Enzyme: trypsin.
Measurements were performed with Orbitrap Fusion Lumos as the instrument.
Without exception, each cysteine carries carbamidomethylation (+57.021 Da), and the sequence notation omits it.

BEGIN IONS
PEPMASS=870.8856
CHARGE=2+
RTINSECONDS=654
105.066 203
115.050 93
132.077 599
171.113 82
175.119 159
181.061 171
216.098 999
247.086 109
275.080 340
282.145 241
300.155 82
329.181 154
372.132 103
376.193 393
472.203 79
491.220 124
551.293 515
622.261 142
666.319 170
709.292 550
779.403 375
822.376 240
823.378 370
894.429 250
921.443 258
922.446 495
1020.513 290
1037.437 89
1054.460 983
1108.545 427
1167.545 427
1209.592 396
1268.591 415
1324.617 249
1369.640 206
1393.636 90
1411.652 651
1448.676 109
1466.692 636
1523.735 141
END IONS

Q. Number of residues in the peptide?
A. Its length is 14 residues.

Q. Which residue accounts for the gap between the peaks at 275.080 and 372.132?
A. The interval measures 97.052 and matches proline (P), residue mass 97.053.

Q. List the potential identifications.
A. NCPTTICDLDTQFR
Assignment confidence: almost certain, 99%

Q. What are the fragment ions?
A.
y8 1054.460
y12 1466.692
y4 551.293
y9 1167.545
y10 1268.591
y6 779.403
b2 275.080
y7 894.429
internal PTT-H2O 282.145
y11 1369.640
y5 666.319
y1 175.119
y12-H2O 1448.676
a2 247.086
b3 372.132
y8-NH3 1037.437
internal PTT 300.155